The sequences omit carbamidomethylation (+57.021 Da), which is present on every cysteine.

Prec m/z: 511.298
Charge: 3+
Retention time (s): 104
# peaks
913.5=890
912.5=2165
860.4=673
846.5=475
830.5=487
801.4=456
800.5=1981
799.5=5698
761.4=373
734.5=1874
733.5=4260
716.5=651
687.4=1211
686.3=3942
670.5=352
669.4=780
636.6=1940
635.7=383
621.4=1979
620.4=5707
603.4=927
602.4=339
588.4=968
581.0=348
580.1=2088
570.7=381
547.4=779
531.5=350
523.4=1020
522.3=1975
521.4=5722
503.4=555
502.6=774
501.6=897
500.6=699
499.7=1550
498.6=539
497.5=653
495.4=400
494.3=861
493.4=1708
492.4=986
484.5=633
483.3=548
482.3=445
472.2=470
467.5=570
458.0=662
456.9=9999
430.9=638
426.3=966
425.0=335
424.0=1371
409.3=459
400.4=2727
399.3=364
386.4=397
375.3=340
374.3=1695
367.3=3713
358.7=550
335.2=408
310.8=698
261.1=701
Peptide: M[Oxidation]VMKNLIAELLLK (prob. 65%); or MVM[Oxidation]KNLIAELLLK (prob. 25%)
Peak annotations for the leading candidate: b6^2 (367.3) | y7^2 (400.4) | b7^2 (424.0) | y8^2 (456.9) | b10^2 (580.1) | b5 (620.4) | b5 iso1 (621.4) | y6-NH3 (669.4) | y6-NH3 iso1 (670.5) | y6 (686.3) | y6 iso1 (687.4) | y7 (799.5) | y7 iso1 (800.5) | b7 (846.5) | y8 (912.5) | y8 iso1 (913.5)

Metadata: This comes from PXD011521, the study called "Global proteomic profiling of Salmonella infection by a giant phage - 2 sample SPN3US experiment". The proteins were cleaved with trypsin. Mass spectrometer: LTQ Orbitrap Velos. Fragment m/z values are accurate only to about 0.5.